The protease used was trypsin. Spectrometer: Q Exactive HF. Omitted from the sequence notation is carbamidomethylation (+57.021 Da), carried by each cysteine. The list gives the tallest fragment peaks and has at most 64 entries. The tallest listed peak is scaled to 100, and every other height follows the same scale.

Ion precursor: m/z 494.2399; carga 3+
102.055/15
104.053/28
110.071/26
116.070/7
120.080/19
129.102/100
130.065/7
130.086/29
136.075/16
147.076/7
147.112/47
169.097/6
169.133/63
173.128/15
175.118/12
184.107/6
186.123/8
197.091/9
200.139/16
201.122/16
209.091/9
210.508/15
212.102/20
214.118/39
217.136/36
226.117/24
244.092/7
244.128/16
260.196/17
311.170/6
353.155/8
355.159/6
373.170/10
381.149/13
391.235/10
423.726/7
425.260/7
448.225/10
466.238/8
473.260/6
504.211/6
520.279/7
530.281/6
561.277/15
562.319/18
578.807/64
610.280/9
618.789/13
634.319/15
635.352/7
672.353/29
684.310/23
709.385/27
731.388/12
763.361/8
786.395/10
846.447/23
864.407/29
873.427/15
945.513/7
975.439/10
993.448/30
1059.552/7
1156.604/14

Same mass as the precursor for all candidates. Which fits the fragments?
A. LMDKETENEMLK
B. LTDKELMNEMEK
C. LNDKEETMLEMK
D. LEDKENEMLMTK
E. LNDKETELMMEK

Option A: LMDKETENEMLK. The matched b and y ions number 11 for A, 2 for B, 3 for C, 2 for D and 2 for E.

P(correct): 99%
Ions assigned:
y1	147.11
y2	260.20
y3	391.24
y4	520.28
y5	634.32
y6	763.36
y7	864.41
y8	993.45
y9^2+	561.28
y10^2+	618.79
y11^2+	684.31
y1-H2O	129.10
y1-NH3	130.09
y8-H2O	975.44
y10-NH3^2+	610.28
a2	217.14
int DKE-H2O	355.16
int DKE	373.17
int MDKE	504.21
imm E	102.06
imm M	104.05